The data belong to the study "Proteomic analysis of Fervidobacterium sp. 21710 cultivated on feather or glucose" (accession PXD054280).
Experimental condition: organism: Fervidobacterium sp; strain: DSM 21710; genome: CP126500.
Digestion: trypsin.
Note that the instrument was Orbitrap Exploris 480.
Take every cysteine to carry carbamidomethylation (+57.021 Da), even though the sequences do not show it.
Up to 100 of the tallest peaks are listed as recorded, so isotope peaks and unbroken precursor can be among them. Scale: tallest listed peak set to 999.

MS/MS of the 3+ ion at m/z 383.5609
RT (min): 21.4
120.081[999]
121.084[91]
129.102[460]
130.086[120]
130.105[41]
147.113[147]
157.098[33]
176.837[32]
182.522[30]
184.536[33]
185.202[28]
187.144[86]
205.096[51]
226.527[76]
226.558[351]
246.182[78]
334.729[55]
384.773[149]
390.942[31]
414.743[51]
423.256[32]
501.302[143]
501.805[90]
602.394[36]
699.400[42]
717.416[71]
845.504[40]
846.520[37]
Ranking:
#1 FGVKDKDIVK, probability 99%
Mods: none
Error: +0.7 ppm
Share of listed intensity explained: 74%
Neutral mass: 1147.661 Da
Ions assigned:
ion	m/z
imm. F	120.081
imm. F isotope	121.084
y(1)-H2O	129.102
y(1)-NH3	130.086
y(1)-H2O isotope	130.105
y(1)	147.113
int(GV)	157.098
b(2)	205.096
y(2)	246.182
y(7)-NH3 2+	414.743
y(7) 2+	423.256
y(9) 2+	501.302
y(9) 2+ isotope	501.805
y(5)	602.394
y(6)-H2O	699.400
y(6)	717.416
y(7)	845.504